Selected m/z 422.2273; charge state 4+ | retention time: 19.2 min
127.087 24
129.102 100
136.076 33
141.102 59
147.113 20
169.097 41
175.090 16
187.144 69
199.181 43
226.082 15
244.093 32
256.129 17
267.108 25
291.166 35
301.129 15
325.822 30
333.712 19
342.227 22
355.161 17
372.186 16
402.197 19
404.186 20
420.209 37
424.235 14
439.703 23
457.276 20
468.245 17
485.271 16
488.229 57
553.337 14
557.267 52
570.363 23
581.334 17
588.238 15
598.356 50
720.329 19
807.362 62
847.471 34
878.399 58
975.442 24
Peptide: LLKENLPASYHEGSK
Est. probability: 0.99
Could also be: n/a
Backbone bonds with an ion: 9 of 14
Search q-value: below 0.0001
Observed mass: 1684.880 Da
Order not fixed by the main ion series: L1-N5, G13-S14
Marked peaks: 129.10 [y1-H2O] | 136.08 [imm Y] | 141.10 [internal-PA-CO] | 147.11 [y1] | 169.10 [internal-PA] | 199.18 [a2] | 226.08 [internal-EN-H2O] | 244.09 [internal-EN] | 256.13 [internal-PAS] | 267.11 [internal-HE] | 291.17 [y3] | 301.13 [internal-YH] | 325.82 [y9^3] | 372.19 [internal-KEN] | 402.20 [y4-H2O] | 404.19 [y7^2] | 420.21 [y4] | 439.70 [y8^2] | 485.27 [internal-LKEN] | 488.23 [y9^2] | 557.27 [y5] | 570.36 [a5] | 581.33 [b5-NH3] | 598.36 [b5] | 720.33 [y6] | 807.36 [y7] | 878.40 [y8]

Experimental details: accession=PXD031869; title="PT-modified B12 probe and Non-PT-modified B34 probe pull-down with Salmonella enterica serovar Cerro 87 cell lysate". The sample derives from Salmonella enterica subsp. enterica serovar Cerro. The sample: strain: Cerro 87; material: cell lysate pull-down; medium: LB; treatment: PT-modified DNA probe B12 pull-down. Protein digestion was performed with trypsin. The mass spectrometer was Q Exactive.